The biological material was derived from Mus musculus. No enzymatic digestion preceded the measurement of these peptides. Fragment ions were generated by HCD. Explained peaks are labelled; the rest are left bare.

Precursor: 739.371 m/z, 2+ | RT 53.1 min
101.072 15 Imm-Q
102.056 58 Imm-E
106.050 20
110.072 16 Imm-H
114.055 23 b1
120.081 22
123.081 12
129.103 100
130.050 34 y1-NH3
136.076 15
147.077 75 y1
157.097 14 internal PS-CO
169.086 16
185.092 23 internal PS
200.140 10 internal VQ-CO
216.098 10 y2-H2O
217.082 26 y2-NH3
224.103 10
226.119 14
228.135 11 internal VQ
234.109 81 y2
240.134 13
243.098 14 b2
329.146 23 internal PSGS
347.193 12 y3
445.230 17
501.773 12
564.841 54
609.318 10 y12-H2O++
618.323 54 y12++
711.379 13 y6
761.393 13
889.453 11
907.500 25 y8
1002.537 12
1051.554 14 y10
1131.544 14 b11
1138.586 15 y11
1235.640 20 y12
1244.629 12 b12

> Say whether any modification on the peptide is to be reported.
Yep: acetylation on the N-terminus.

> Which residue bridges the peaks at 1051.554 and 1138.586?
Between the peaks lies a gap of 87.032, matching serine (S), for which the residue mass is 87.032.

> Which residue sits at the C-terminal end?
Glutamine [Q].

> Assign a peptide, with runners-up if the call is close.
(+42.01)-AEPSGSPVHVQLSQ (prob. 99%)

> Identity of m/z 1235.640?
mz=1235.640; ion=y12; description=the last 12 residues (PSGSPVHVQLSQ), charge 1+

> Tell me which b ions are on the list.
b1, b2, b11 and b12.

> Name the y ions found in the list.
y1, y2, y3, y6, y8, y10, y11 and y12.